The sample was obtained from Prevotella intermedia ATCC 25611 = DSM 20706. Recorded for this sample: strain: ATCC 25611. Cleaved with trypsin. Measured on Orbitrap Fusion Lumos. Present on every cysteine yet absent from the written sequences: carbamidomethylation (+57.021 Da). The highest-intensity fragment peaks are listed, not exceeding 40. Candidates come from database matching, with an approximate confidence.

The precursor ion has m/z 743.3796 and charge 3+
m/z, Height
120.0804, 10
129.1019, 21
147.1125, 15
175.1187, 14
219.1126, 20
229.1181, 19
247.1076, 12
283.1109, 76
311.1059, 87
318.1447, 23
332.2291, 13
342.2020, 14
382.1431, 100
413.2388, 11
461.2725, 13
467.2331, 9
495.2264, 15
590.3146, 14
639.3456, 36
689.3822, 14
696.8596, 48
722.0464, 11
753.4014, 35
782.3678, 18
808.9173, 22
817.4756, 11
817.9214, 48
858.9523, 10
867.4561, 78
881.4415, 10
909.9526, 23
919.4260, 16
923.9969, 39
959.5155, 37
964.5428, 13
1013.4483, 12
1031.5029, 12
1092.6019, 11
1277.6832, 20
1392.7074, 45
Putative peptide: M(ox)YAIVEIN(deam)GQQFKVEEGKK
Confidence: high, 99%
Modifications: oxidation on M1 and deamidation on N8; Formula: C99H158N24O32S; Matched intensity: 87%; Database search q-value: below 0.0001; Taxon: Prevotella intermedia; Order taken from the database: M1-Y2, G9-Q10, G17-K18
Identified fragments: 120.0804 is F immonium | 129.1019 is y1-18 | 147.1125 is y1 | 229.1181 is VE internal | 247.1076 is b2-64 | 283.1109 is a2 | 311.1059 is b2 | 318.1447 is b3-64 | 332.2291 is y3 | 342.2020 is IVE internal | 382.1431 is b3 | 413.2388 is AIVE internal | 461.2725 is y4 | 467.2331 is a4 | 495.2264 is b4 | 590.3146 is y5 | 639.3456 is y11^2 | 689.3822 is y6 | 696.8596 is y12^2 | 722.0464 is precursor-64^3 | 753.4014 is y13^2 | 808.9173 is y14-18^2 | 817.4756 is y7 | 817.9214 is y14^2 | 867.4561 is y15^2 | 923.9969 is y16^2 | 959.5155 is y17^2 | 964.5428 is y8 | 1092.6019 is y9 | 1277.6832 is y11 | 1392.7074 is y12